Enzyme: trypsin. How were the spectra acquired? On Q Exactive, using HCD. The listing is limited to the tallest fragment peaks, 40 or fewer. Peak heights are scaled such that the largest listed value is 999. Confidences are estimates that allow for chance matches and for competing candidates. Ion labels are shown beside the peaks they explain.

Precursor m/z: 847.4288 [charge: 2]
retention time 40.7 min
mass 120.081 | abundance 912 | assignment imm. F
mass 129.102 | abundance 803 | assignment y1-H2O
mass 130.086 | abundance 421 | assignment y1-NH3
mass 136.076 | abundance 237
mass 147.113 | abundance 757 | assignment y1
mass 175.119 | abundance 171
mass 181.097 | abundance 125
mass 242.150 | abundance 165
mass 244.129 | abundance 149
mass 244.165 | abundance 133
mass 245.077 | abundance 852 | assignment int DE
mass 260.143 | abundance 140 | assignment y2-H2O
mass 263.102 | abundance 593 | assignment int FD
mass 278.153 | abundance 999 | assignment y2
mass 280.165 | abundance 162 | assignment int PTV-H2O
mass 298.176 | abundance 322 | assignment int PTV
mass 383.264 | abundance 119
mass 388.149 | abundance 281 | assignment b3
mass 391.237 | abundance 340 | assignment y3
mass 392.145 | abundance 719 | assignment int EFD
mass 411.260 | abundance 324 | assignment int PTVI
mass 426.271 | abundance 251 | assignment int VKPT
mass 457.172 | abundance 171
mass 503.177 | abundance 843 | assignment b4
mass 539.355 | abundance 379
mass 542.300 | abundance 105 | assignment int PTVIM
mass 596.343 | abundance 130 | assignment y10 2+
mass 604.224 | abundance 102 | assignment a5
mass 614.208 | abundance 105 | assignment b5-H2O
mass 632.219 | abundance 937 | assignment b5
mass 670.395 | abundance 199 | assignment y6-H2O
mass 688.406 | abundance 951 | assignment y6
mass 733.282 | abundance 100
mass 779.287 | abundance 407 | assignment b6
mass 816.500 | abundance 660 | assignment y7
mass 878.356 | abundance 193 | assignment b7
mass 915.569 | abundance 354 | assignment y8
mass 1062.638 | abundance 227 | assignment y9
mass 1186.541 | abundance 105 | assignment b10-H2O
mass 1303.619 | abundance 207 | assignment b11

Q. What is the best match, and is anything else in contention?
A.
- [Gln->pyro-Glu]-QEFDEFVKPTVIMK	99%

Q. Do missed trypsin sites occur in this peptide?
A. It has none.